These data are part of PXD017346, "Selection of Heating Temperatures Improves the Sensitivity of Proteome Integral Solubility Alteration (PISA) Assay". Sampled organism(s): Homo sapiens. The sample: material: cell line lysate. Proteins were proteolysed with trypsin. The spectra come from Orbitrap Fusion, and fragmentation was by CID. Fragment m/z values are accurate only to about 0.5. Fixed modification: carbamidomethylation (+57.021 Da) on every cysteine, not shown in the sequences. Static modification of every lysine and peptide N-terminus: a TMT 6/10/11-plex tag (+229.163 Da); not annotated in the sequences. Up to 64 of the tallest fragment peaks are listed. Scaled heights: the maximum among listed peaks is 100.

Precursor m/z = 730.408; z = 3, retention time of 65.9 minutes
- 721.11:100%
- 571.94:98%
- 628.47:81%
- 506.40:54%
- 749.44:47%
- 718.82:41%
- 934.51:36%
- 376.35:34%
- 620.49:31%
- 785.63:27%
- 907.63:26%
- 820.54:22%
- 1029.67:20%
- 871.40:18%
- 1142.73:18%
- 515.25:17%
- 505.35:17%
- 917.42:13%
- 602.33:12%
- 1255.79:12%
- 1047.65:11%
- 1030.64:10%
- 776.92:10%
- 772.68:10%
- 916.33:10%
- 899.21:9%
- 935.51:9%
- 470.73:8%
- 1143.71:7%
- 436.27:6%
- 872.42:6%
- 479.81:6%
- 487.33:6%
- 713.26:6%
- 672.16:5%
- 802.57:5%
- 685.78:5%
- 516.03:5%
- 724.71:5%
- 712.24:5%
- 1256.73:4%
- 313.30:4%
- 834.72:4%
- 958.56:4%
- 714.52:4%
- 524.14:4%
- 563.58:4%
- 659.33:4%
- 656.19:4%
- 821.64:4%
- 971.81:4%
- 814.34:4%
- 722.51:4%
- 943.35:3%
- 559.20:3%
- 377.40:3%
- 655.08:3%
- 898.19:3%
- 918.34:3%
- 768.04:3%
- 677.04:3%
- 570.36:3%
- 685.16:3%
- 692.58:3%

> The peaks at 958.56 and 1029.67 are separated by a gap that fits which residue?
Subtraction gives 71.11, which matches the residue mass of alanine (A) (71.04).

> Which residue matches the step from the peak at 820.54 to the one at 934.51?
Measured gap 113.97 versus residue mass 114.04: a match to asparagine (N).

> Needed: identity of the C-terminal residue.
Lysine, written K.

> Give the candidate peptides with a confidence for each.
TVNDIVSALLNAEDEK
Estimated confidence: confident

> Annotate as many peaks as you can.
b12^2 = 721.11, b9^2 = 571.94, b10^2 = 628.47, b8-H2O^2 = 506.40, y4 = 749.44, y6 = 934.51, y1 = 376.35, y3 = 620.49, b13^2 = 785.63, b15^2 = 907.63, y5 = 820.54, b8 = 1029.67, b9 = 1142.73, b8^2 = 515.25, y2 = 505.35, y6-NH3 = 917.42, y3-H2O = 602.33, b10 = 1255.79, y7 = 1047.65, y6+i = 935.51, y2-H2O = 487.33, y5-H2O = 802.57, b10+i = 1256.73, b7 = 958.56, b4 = 659.33, y5+i = 821.64, y1+i = 377.40, y6-NH3+i = 918.34

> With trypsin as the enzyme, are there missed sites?
Missed sites: 0.

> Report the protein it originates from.
Baculoviral IAP repeat-containing protein 2 (BIRC2, Q13490), residues 426 to 441.